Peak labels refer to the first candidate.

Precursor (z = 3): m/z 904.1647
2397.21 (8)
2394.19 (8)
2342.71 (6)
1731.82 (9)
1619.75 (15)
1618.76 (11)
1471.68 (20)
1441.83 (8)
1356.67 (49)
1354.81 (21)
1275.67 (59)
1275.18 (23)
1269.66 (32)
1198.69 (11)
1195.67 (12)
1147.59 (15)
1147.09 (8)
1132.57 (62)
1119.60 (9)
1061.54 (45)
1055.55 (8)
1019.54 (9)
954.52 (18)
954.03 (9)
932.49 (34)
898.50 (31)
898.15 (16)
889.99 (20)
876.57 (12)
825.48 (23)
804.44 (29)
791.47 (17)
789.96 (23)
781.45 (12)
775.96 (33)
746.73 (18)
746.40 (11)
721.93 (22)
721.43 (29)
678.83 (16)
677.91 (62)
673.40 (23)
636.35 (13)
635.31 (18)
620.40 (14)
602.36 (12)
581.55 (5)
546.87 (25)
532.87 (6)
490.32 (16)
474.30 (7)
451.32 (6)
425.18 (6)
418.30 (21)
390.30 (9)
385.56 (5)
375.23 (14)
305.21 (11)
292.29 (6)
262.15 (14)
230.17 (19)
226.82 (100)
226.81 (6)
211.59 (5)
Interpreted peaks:
- y2, 262.15
- y3, 375.23
- y4, 474.30
- y5, 602.36
- y6, 673.40
- y7, 804.44
- y8, 932.49
- y9, 1061.54
- y10, 1132.57
- y11^2, 635.31
- y12, 1356.67
- y12^2, 678.83
- y13, 1471.68
- y14, 1618.76
- y15, 1731.82
- y17^2, 1147.09
- b1, 418.30
- b3^2, 490.32
- b4^2, 546.87
- b5^2, 620.40
- b6, 1354.81
- b6^2, 677.91
- b7, 1441.83
- b7^2, 721.43
- b8^2, 789.96
- b9^2, 825.48
- b10^2, 889.99
- b11^2, 954.03
- b12^2, 1019.54
- b8-NH3^2, 781.45
- a1, 390.30
- prec-H2O^3, 898.15
- prec-NH3^3, 898.50
- int SHAE, 425.18
- whole tag, 305.21
- y17^2 13C, 1147.59
- y14 13C, 1619.75
Top candidate: (tmtpro)-LK(tmtpro)ELFDSHAEQMAQVISR
Certainty: 0.99
Modifications: a TMTpro tag on the N-terminus and a TMTpro tag on K2
Chemical formula: C107[13C]14H198N28[15N]4O35S
Calculated mass: 2709.4769 Da
Error: -1.7 ppm
Protein match: Succinylglutamic semialdehyde dehydrogenase (astD, Q6MRF6)
Order taken from the database: K2-E3, S17-R18

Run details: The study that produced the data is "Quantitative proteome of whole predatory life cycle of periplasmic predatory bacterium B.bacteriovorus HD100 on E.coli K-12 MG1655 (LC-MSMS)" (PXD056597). Source organism: Bdellovibrio bacteriovorus HD100. Conditions of this sample: strain: HD100 and K-12 MG1655; material: cell pellet; genotype: wild type; medium: Ca/HEPES buffer. Digested with trypsin. Instrument used: Orbitrap Fusion Lumos.